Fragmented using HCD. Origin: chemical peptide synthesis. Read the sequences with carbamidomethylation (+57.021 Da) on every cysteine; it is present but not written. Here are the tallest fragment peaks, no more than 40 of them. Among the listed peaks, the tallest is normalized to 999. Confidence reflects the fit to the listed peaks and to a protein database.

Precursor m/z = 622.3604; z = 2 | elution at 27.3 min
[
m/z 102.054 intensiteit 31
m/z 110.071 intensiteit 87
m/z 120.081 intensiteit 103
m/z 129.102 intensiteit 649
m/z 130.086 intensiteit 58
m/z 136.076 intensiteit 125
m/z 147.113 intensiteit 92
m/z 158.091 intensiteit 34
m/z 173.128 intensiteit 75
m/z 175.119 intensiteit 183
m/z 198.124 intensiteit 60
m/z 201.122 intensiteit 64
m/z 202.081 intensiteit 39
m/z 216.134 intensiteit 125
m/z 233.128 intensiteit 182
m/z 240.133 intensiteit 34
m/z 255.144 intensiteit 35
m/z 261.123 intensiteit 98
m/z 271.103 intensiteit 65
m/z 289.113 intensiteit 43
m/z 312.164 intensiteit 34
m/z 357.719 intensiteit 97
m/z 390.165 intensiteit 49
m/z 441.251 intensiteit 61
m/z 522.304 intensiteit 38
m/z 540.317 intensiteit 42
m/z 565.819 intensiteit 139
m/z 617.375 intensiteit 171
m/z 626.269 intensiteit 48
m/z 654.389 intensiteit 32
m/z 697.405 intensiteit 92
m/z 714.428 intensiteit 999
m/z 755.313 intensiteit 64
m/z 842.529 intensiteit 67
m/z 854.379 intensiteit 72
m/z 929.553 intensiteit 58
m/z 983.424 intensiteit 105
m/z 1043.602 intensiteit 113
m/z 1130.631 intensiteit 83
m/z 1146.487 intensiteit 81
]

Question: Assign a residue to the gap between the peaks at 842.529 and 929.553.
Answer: Gap: 87.024 | Match: serine (S) | Residue mass: 87.032

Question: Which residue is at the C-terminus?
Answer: The residue is arginine (R).

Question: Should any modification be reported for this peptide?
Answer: No.

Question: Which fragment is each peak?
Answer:
y1	175.12
y5	617.38
y6	714.43
y6^2	357.72
y7	842.53
y8	929.55
y10	1043.60
y10^2	522.30
y11	1130.63
y11^2	565.82
b2	201.12
y1-NH3	158.09
y6-NH3	697.41
b3-H2O	240.13
a2	173.13
internal SK-H2O	198.12
internal SGG	202.08
internal SK	216.13
internal SGGS	289.11
internal PPFV	441.25
internal PPFVV	540.32
immonium F	120.08

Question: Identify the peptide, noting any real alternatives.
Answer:
#1 ISGGSKPPFVVR, near certain

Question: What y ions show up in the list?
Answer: y1, y5, y6, y7, y8, y10 and y11.